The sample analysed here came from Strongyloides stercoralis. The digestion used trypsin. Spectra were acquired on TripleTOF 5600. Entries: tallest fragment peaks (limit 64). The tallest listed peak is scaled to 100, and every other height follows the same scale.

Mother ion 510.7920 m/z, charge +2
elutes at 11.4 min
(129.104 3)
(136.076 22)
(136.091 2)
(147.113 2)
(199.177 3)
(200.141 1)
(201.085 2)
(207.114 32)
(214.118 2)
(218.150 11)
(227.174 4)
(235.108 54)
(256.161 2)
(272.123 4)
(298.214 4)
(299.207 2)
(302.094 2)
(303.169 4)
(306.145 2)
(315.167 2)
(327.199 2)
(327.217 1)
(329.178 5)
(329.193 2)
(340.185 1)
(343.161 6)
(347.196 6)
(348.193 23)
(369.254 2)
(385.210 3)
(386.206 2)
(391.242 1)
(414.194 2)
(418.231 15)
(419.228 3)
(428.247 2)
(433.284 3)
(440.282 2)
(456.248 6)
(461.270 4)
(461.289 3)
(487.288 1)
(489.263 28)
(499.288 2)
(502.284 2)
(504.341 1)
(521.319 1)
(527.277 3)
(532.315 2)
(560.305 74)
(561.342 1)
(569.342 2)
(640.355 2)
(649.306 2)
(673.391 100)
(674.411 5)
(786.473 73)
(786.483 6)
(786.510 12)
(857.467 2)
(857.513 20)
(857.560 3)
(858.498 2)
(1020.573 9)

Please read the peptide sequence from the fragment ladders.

The uncharged mass of the precursor at m/z 510.7920 (2+) is 1019.569 Da.

y series, read from the C-terminus, beginning at water plus a proton (19.018):
y1 147.113: +128.095 = K
y2 218.150: +71.037 = A
y3 347.196: +129.046 = E
y4 418.231: +71.035 = A
y5 489.263: +71.032 = A
y6 560.305: +71.042 = A
y7 673.391: +113.086 = L/I
y8 786.473: +113.082 = L/I
y9 857.513: +71.040 = A
From the end of the y ladder to the whole peptide (MH+): 163.06 = Y

b series from the N-terminal end, starting value H+ (1.007):
b2 235.108: +234.101 = a gap, perhaps A + Y, or F + S, or H + P
b3 348.193: +113.085 = L/I
b5 532.315: +184.122 = a gap, perhaps A + L/I

The peptide YAILAAAEAK is the match, with a theoretical mass of 1019.565 Da. The masses do not tell L from I, so that choice is not read from the ladders.

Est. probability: 0.99
Marked peaks:
- y1-H2O, 129.104
- immonium Y, 136.076
- y1, 147.113
- y2-H2O, 200.141
- int. AE, 201.085
- a2, 207.114
- int. AAA, 214.118
- y2, 218.150
- int. IL, 227.174
- b2, 235.108
- int. AAE, 272.123
- int. AIL, 298.214
- y3-H2O, 329.178
- int. AAAE, 343.161
- y3, 347.196
- b3, 348.193
- int. AILA, 369.254
- y4, 418.231
- y5, 489.263
- precursor-NH3++, 502.284
- b5, 532.315
- y6, 560.305
- y7, 673.391
- y8, 786.473
- y9, 857.513
- precursor, 1020.573